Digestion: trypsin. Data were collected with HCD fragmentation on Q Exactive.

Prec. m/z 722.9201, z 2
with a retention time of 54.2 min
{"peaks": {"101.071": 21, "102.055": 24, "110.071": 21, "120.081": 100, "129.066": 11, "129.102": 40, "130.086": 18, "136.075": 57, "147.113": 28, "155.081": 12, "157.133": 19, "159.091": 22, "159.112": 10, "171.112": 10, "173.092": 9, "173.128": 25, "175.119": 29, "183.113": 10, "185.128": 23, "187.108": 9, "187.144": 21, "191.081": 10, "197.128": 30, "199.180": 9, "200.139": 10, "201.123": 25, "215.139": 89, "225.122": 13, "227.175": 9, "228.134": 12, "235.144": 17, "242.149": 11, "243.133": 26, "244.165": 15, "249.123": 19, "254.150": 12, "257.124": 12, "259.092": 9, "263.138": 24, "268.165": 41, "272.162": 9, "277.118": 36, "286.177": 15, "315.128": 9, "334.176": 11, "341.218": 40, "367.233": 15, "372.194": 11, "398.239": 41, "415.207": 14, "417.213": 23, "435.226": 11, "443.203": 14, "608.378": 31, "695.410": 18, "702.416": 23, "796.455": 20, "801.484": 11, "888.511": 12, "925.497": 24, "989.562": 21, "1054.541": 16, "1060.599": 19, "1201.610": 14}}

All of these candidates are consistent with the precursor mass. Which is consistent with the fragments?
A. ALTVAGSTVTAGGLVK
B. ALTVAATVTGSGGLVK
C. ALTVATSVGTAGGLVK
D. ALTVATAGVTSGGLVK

Choice C, ALTVATSVGTAGGLVK.

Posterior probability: 99%
What each peak is: [(268.165, "b3-H2O"), (129.102, "y1-H2O"), (147.113, "y1"), (702.416, "y8"), (185.128, "b2"), (989.562, "y11"), (1060.599, "y12"), (157.133, "a2"), (130.086, "y1-NH3"), (286.177, "b3"), (367.233, "b4-H2O"), (888.511, "y10"), (801.484, "y9")]